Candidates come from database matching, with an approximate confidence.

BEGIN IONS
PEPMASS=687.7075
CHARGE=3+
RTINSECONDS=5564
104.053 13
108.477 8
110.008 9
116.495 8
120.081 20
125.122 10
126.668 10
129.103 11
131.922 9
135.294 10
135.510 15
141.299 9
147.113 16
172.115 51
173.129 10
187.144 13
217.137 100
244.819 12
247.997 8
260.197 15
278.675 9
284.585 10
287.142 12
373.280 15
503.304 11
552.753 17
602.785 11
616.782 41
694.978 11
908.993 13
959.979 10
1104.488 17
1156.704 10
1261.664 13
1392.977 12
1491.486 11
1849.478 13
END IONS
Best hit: MIPGFRDLTSDDQIVLLK [60%]
Measured neutral mass: 2060.101 Da
Ions assigned: 217.137 a2, 120.081 immonium F, 147.113 y1, 373.280 y3, 260.197 y2, 104.053 immonium M, 187.144 y3++, 908.993 y16++, 129.103 y1-H2O

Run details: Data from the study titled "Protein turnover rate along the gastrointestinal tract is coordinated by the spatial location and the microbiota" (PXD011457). Source species: Mus musculus. Recorded for this sample: fraction: SAX fraction pH 3. Cleaved with trypsin. The fragmentation method was HCD.